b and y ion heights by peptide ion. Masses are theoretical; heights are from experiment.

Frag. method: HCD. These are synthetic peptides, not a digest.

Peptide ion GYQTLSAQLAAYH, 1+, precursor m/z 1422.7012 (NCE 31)
<pre>
	156.077 <100> y1+
	574.298 <88> y5+
	461.214 <85> y4+
	319.140 <81> y2+
	860.426 <75> y8+
	962.494 <63> b9+
	702.357 <59> y6+
	1033.531 <59> b10+
	721.352 <54> b7+
	390.177 <53> y3+
	849.410 <50> b8+
	450.198 <40> b4+
	773.394 <40> y7+
</pre>

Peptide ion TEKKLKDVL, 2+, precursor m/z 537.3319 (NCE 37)
<pre>
	231.098 <100> b2+
	715.471 <86> y6+
	474.292 <76> y4+
	471.785 <73> b8++
	600.372 <73> b5+
	843.566 <71> y7+
	132.102 <70> y1+
	587.376 <43> y5+
	231.170 <38> y2+
	422.287 <38> y7++
	422.250 <30> b7++
	487.287 <30> b4+
	364.737 <19> b6++
	728.466 <18> b6+
	486.808 <12> y8++
	972.609 <12> y8+
</pre>

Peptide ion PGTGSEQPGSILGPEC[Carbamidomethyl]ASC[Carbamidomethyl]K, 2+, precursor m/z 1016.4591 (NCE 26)
<pre>
	1375.634 <100> y13+
	657.284 <97> b7+
	908.360 <93> y8+
	1124.558 <48> b12+
	1021.444 <47> y9+
	851.339 <34> y7+
	1011.474 <34> b11+
	529.225 <30> b6+
	394.175 <18> y3+
	625.243 <18> y5+
	465.213 <13> y4+
	1134.528 <13> y10+
	307.143 <12> y2+
	1181.580 <12> b13+
	898.390 <11> b10+
	400.183 <10> b5+
	688.321 <9> y13++
	1278.582 <9> y12+
	754.337 <8> b8+
	1221.560 <7> y11+
	1503.693 <4> y14+
	147.113 <3> y1+
	256.129 <3> b3+
	313.151 <3> b4+
	811.358 <3> b9+
	155.081 <2> b2+
</pre>

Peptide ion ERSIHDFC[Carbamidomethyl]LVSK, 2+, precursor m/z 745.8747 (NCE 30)
<pre>
	523.230 <100> b8++
	579.772 <78> b9++
	234.145 <67> y2+
	738.353 <52> b6+
	1257.604 <33> b10+
	629.306 <31> b10++
	681.353 <26> y11++
	333.213 <25> y3+
	753.396 <25> y6+
	1158.536 <24> b9+
	147.113 <19> y1+
	443.214 <16> b7++
	672.822 <16> b11++
	885.421 <16> b7+
	623.326 <13> b5+
	1005.482 <9> y8+
	1045.452 <9> b8+
	606.328 <6> y5+
	868.423 <6> y7+
	369.680 <5> b6++
	1344.636 <5> b11+
	286.151 <4> b2+
	446.297 <4> y4+
</pre>